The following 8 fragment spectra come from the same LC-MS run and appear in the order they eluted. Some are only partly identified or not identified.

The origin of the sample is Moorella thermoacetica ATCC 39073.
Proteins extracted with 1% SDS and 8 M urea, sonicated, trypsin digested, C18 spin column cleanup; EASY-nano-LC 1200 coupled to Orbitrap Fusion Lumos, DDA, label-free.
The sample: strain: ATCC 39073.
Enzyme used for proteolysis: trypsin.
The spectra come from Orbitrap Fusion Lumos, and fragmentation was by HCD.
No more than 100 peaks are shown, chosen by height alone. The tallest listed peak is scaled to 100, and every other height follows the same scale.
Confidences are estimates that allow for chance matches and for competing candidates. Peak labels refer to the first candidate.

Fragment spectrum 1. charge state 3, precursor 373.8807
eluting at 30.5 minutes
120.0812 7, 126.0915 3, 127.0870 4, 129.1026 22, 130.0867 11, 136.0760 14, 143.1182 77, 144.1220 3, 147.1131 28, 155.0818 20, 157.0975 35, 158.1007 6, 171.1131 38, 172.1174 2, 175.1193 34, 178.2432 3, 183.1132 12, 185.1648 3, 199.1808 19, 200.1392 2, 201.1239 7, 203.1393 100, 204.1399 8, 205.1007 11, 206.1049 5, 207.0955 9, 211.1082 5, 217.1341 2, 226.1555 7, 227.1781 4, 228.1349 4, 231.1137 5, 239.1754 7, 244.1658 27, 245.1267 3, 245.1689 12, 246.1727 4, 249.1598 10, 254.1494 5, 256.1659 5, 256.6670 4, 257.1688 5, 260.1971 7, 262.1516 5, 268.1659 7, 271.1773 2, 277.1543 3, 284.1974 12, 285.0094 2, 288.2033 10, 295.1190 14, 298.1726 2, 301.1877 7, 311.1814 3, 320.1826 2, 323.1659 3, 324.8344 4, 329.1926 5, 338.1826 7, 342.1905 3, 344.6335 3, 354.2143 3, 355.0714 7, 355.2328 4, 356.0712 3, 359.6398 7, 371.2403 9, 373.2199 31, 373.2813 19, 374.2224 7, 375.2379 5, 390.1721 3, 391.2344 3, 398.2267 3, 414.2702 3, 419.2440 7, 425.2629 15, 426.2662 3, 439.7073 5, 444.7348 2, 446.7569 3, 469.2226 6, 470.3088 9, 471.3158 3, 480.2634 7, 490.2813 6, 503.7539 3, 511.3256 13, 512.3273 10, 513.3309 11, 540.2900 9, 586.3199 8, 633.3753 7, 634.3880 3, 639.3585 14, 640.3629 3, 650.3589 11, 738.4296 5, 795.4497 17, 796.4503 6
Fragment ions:
175.1193 → y1
288.2033 → y2
425.2629 → y3
540.2900 → y4
639.3585 → y5
320.1826 → y5^2
738.4296 → y6
795.4497 → y7
398.2267 → y7^2
446.7569 → y8^2
298.1726 → y8^3
228.1349 → b2
271.1773 → y2-17
311.1814 → y5-18^2
211.1082 → b2-17
200.1392 → a2
426.2662 → y3 13C
640.3629 → y5 13C
796.4503 → y7 13C
Best candidate: LNPGVVDHLR
Assignment confidence: 90%

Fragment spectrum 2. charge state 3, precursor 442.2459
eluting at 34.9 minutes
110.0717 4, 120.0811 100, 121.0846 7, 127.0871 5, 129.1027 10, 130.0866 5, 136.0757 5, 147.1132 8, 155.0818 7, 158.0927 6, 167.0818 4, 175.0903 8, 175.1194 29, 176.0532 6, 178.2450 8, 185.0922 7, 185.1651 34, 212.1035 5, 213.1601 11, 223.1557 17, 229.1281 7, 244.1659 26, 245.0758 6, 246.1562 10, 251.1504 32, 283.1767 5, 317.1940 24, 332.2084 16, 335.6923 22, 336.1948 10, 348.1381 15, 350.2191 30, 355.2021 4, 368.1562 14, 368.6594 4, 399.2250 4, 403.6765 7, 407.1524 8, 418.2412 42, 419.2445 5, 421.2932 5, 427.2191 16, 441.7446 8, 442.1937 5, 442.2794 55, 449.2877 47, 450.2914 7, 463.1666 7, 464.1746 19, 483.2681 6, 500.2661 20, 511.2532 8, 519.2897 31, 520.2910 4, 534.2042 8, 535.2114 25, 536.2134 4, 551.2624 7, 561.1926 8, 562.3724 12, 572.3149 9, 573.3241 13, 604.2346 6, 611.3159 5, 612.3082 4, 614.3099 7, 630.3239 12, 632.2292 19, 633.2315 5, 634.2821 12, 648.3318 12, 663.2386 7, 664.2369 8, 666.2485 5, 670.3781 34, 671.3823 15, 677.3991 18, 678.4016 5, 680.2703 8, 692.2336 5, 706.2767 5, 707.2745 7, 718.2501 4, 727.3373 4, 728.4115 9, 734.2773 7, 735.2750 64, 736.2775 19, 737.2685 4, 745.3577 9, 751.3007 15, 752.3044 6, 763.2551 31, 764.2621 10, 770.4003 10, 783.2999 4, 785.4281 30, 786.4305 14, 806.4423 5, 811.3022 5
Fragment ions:
175.1194 → y1
246.1562 → y2
317.1940 → y3
418.2412 → y4
519.2897 → y5
648.3318 → y6
251.1504 → b2
350.2191 → b3
449.2877 → b4
562.3724 → b5
677.3991 → b6
806.4423 → b7
158.0927 → y1-17
229.1281 → y2-17
630.3239 → y6-18
332.2084 → b3-18
223.1557 → a2
421.2932 → a4
110.0717 → immonium H
419.2445 → y4 13C
450.2914 → b4 13C
520.2910 → y5 13C
678.4016 → b6 13C
Best candidate: HLVVLDETTAAR
Assignment confidence: 99%

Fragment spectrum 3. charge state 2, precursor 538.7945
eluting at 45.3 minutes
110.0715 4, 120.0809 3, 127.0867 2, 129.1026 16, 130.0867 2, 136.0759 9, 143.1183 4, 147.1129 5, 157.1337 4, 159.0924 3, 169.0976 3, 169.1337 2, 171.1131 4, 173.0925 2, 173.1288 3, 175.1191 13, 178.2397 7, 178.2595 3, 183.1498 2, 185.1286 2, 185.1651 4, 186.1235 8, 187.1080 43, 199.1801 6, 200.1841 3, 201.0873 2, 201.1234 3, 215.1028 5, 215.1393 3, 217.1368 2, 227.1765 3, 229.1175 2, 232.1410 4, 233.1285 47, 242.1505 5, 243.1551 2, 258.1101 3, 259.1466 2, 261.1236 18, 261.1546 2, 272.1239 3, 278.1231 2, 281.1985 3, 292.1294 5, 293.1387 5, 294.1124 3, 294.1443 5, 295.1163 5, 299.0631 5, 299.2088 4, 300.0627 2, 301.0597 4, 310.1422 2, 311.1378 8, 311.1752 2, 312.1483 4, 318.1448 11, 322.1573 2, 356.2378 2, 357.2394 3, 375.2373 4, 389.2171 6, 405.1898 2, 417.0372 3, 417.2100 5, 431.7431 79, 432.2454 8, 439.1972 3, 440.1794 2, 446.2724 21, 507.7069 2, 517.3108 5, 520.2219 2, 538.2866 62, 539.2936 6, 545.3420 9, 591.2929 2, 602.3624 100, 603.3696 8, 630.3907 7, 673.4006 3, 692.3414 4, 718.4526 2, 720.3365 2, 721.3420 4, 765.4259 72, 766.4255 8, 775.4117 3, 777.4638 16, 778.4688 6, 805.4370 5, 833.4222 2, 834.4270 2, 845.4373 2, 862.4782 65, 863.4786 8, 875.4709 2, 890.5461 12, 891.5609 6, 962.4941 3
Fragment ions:
175.1191 → y1
375.2373 → y3
446.2724 → y4
545.3420 → y5
602.3624 → y6
765.4259 → y7
862.4782 → y8
431.7431 → y8^2
215.1028 → b2
187.1080 → a2
143.1183 → int(VA-28)
171.1131 → int(VA)
173.0925 → int(AT)
173.1288 → int(TV-28)
201.1234 → int(TV)
233.1285 → int(PY-28)
261.1236 → int(PY)
318.1448 → int(PYG)
136.0759 → immonium Y
432.2454 → y8^2 13C
603.3696 → y6 13C
766.4255 → y7 13C
863.4786 → y8 13C
Best candidate: DVPYGVATVR
Assignment confidence: 90%

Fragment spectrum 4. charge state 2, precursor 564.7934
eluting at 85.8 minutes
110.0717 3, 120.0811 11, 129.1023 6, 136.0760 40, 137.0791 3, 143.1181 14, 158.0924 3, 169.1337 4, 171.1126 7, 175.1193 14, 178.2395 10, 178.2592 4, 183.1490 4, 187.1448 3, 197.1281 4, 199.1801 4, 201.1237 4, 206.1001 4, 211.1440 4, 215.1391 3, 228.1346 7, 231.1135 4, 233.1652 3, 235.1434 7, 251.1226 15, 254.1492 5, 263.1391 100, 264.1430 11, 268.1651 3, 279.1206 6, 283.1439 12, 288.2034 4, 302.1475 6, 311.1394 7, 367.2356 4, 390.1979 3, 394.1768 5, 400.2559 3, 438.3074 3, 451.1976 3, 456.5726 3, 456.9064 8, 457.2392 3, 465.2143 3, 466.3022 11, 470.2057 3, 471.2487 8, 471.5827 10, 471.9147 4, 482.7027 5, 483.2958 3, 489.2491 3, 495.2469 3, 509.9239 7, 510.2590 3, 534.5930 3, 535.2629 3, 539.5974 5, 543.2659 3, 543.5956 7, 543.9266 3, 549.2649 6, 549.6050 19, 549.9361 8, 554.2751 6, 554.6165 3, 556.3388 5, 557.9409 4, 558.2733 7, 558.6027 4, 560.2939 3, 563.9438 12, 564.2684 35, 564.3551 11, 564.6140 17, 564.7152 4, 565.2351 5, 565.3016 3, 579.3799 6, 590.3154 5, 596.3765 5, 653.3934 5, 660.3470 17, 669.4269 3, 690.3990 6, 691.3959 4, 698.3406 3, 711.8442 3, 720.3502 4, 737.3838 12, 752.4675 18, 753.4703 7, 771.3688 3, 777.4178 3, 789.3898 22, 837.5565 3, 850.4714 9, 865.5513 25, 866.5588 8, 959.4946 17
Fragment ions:
390.1979 → y3
590.3154 → y5
737.3838 → y6
850.4714 → y7
279.1206 → b2
129.1023 → y1-18
720.3502 → y6-17
251.1226 → a2
120.0811 → immonium F
Best candidate: MFIFSLNEK
Assignment confidence: 90%
Likely also present: GLGLEGWELR [z=2] - b2 171.1126, y1 175.1193, b3 228.1346, y2 288.2034, y5 660.3470, y6 789.3898, y8 959.4946

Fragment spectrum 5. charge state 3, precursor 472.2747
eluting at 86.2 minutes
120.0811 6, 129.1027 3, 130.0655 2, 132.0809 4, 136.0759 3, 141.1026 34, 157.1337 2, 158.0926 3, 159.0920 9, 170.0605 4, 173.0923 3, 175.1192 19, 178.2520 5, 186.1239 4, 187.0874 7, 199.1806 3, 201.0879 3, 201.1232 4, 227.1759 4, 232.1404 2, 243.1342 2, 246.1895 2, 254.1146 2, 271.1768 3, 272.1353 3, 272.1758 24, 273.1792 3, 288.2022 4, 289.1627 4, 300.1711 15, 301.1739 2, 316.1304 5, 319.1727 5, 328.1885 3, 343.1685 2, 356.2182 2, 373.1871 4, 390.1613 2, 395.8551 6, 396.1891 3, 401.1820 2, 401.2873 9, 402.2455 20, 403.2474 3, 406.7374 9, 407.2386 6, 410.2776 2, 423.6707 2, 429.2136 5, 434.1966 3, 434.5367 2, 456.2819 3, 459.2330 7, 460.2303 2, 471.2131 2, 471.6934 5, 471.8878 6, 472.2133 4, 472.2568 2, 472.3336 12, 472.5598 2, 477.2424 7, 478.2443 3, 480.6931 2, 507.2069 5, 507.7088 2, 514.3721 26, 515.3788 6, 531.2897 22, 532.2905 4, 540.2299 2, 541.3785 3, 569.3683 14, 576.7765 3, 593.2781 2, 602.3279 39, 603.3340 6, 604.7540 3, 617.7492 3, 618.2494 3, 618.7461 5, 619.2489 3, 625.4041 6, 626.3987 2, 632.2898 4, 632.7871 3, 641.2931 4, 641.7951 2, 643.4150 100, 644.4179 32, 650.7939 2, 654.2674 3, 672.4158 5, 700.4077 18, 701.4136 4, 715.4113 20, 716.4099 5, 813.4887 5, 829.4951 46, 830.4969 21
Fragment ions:
175.1192 → y1
289.1627 → y2
402.2455 → y3
531.2897 → y4
602.3279 → y5
715.4113 → y6
456.2819 → b4
569.3683 → b5
700.4077 → b6
813.4887 → b7
158.0926 → y1-17
272.1353 → y2-17
672.4158 → a6
328.1885 → int(IVD)
403.2474 → y3 13C
532.2905 → y4 13C
603.3340 → y5 13C
701.4136 → b6 13C
716.4099 → y6 13C
Best candidate: KIVDLMLAELNR
Assignment confidence: 99%
Likely also present: IWEIILR [z=2] - y2 288.2022, b2 300.1711, y3 401.2873, b3 429.2136, y4 514.3721, y5 643.4150, y6 829.4951

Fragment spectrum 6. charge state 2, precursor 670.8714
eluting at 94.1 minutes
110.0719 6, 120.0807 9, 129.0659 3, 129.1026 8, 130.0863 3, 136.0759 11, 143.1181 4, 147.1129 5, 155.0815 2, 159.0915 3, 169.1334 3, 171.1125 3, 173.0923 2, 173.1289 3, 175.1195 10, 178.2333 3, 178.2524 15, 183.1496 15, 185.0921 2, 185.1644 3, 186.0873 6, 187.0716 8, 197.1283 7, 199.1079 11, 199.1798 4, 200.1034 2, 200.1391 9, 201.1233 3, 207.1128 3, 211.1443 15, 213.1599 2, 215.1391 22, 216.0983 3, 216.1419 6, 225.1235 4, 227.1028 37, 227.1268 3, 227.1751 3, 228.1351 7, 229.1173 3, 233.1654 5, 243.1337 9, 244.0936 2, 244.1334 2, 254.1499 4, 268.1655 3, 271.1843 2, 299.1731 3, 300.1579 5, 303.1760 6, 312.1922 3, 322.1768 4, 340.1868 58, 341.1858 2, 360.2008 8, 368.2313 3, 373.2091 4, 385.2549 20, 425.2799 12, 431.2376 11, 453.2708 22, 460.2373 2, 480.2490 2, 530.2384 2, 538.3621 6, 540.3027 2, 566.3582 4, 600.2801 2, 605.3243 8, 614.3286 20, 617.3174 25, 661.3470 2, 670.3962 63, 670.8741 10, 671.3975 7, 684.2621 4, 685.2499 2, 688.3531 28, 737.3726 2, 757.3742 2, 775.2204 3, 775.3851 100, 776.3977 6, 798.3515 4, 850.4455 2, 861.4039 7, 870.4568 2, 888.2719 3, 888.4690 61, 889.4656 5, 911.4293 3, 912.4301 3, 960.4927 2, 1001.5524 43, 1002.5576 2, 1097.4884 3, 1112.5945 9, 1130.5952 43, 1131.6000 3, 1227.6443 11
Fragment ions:
175.1195 → y1
303.1760 → y3
360.2008 → y4
431.2376 → y5
617.3174 → y6
688.3531 → y7
775.3851 → y8
888.4690 → y9
1001.5524 → y10
1130.5952 → y11
1227.6443 → y12
614.3286 → y12^2
211.1443 → b2
340.1868 → b3
453.2708 → b4
566.3582 → b5
757.3742 → y8-18
870.4568 → y9-18
1112.5945 → y11-18
605.3243 → y12-18^2
322.1768 → b3-18
183.1496 → a2
312.1922 → a3
538.3621 → a5
670.8741 → precursor^2
129.0659 → int(AG)
173.1289 → int(LS-28)
186.0873 → int(AGG)
199.1079 → int(PE-28)
199.1798 → int(LL-28)
201.1233 → int(LS)
215.1391 → int(EL-28)
225.1235 → int(EL-18)
227.1028 → int(PE)
227.1751 → int(LL)
243.1337 → int(EL)
540.3027 → int(PELLS)
159.0915 → immonium W
216.1419 → int(EL-28) 13C
889.4656 → y9 13C
1002.5576 → y10 13C
1131.6000 → y11 13C
Best candidate: LPELLSAWAGGAR
Assignment confidence: 50%
Other contenders: LPELISAWAGGAR 50%
Mass alone cannot separate the I and L versions.

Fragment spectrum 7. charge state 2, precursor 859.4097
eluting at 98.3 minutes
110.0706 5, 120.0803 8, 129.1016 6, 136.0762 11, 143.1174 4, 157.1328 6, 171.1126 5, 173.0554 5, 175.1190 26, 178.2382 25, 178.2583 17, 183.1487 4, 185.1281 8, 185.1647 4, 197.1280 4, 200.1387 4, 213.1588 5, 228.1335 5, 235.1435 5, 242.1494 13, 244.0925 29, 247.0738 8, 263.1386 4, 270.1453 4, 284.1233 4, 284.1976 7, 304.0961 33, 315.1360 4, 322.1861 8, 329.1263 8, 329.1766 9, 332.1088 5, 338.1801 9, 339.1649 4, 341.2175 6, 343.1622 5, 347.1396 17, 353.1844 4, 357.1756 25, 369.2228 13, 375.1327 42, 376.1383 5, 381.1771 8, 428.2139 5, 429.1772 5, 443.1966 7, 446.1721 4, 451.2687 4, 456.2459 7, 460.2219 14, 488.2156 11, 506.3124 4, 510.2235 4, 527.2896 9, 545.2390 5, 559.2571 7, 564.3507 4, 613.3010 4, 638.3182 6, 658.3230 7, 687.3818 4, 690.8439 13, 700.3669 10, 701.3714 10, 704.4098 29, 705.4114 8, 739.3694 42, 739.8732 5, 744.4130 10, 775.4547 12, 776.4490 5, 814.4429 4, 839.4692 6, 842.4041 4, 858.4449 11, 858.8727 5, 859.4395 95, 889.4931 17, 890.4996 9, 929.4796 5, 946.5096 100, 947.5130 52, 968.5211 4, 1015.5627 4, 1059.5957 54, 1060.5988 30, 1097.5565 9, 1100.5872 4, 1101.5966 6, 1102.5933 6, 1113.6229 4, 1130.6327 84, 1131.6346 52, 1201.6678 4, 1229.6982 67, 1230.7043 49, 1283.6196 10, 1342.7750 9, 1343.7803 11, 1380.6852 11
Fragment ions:
175.1190 → y1
338.1801 → y2
451.2687 → y3
564.3507 → y4
839.4692 → y6
968.5211 → y7
1097.5565 → y8
1283.6196 → y10
1380.6852 → y11
690.8439 → y11^2
739.3694 → y12^2
120.0803 → immonium F
136.0762 → immonium Y
739.8732 → y12^2 13C
Best candidate: (pyro)-QEPPGEEEQFLIYR
Assignment confidence: 90%
Likely also present: MDGAIVAIGNAPTALFR [z=2] - b2 247.0738, b3 304.0961, y2 322.1861, b4 375.1327, b5 488.2156, y4 506.3124, b7 658.3230, y6 704.4098, y8 889.4931, y9 946.5096, y10 1059.5957, y11 1130.6327, y12 1229.6982

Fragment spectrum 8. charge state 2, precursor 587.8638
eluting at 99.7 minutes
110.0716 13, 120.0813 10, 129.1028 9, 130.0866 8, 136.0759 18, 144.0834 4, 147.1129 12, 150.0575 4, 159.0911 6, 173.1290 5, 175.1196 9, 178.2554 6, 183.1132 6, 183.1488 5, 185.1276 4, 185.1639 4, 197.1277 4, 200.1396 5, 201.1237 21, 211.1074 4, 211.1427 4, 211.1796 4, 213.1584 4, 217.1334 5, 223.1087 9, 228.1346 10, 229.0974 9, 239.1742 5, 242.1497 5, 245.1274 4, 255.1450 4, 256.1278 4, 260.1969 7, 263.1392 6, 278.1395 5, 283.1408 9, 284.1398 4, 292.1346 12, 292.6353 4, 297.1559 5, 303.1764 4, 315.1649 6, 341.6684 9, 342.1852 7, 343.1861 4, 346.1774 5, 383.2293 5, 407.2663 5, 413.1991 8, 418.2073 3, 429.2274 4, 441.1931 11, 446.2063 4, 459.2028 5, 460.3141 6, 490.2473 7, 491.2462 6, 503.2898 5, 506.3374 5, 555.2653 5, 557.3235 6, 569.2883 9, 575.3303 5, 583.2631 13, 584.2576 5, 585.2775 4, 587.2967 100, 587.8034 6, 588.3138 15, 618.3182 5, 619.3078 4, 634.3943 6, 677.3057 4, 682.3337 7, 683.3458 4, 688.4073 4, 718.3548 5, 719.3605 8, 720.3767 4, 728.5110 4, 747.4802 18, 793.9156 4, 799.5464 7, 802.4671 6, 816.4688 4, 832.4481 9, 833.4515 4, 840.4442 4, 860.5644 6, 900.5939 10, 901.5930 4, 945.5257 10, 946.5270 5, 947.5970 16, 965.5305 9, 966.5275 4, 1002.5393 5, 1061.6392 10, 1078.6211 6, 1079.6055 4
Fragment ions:
147.1129 → y1
260.1969 → y2
407.2663 → y3
506.3374 → y4
634.3943 → y5
747.4802 → y6
860.5644 → y7
947.5970 → y8
1061.6392 → y9
228.1346 → b2
315.1649 → b3
129.1028 → y1-18
130.0866 → y1-17
211.1074 → b2-17
297.1559 → b3-18
200.1396 → a2
120.0813 → immonium F
Best candidate: INSILQVFIK
Assignment confidence: 99%